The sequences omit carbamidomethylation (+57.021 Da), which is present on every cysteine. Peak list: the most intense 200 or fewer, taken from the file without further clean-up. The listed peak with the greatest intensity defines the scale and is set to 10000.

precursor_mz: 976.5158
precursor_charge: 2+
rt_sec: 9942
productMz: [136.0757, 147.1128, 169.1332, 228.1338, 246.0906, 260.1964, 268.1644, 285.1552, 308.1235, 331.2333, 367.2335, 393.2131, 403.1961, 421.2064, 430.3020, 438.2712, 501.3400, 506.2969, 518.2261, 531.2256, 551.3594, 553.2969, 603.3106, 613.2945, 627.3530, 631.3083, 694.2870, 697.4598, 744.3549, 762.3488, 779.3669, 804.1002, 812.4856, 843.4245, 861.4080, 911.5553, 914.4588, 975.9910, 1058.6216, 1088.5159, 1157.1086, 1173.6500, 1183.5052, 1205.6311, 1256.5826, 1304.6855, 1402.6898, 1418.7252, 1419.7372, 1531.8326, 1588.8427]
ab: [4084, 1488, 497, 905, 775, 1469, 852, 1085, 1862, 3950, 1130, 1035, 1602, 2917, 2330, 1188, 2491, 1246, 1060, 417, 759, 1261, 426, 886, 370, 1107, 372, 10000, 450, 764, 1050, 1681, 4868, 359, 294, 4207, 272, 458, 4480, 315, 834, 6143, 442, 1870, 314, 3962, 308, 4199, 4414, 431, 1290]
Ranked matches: {"LSYGLNMDFVDPVAVAIK": 0.99}
Chemical formula: C90H142N20O26S | Theoretical neutral mass: 1951.0125 Da | Precursor error: +2.3 ppm | Backbone bonds with an ion: 14 of 17 | Protein match: Ribonucleoside-diphosphate reductase large subunit (rnr-1, Q03604) | Location: 31-48
Annotated peaks:
m/z 697.4598: y_7
m/z 1173.6500: y_11
m/z 812.4856: y_8
m/z 1058.6216: y_10
m/z 1419.7372: y_13 13C
m/z 911.5553: y_9
m/z 1418.7252: y_13
m/z 136.0757: imm(Y)
m/z 1304.6855: y_12
m/z 331.2333: y_3
m/z 421.2064: b_4
m/z 501.3400: y_5
m/z 430.3020: y_4
m/z 308.1235: internal SYG
m/z 403.1961: b_4-H2O
m/z 147.1128: y_1
m/z 260.1964: y_2
m/z 1588.8427: y_15
m/z 438.2712: internal PVAVA
m/z 367.2335: internal PVAV
m/z 631.3083: b_6-NH3
m/z 285.1552: internal GLN
m/z 779.3669: b_7
m/z 393.2131: a_4
m/z 228.1338: internal LN
m/z 268.1644: internal PVA
m/z 246.0906: internal NM
m/z 762.3488: b_7-NH3

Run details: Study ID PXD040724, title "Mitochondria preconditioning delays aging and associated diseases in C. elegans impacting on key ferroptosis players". Origin (species): Caenorhabditis elegans. Experimental condition: material: whole worms; extract: tryptic digest of worm lysate. Proteolysis: trypsin. Acquired on Q Exactive.